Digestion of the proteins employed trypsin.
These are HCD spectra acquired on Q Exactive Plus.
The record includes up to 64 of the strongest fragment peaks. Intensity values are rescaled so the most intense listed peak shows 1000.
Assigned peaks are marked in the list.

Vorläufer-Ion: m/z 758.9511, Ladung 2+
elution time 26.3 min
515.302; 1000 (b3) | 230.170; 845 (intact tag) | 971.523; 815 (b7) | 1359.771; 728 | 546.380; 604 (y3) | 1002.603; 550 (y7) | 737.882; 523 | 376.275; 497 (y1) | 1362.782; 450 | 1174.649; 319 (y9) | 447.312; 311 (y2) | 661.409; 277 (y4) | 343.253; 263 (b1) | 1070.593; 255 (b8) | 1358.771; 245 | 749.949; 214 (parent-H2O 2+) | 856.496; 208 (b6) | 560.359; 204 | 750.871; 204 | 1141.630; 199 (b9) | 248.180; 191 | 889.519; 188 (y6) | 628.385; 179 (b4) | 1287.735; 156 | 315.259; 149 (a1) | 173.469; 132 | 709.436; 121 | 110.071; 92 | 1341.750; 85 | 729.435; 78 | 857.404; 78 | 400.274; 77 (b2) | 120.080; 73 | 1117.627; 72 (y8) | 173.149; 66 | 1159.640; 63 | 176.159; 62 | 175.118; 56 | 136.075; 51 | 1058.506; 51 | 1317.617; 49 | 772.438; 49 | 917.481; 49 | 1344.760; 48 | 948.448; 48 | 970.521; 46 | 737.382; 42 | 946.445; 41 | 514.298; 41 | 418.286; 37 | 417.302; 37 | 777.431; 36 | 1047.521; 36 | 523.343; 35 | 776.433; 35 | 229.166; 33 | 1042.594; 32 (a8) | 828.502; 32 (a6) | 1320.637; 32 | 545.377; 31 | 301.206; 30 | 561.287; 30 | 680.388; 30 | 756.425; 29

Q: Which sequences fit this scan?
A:
* (+229.16)-LGDLEVDVAK(+229.16) 98%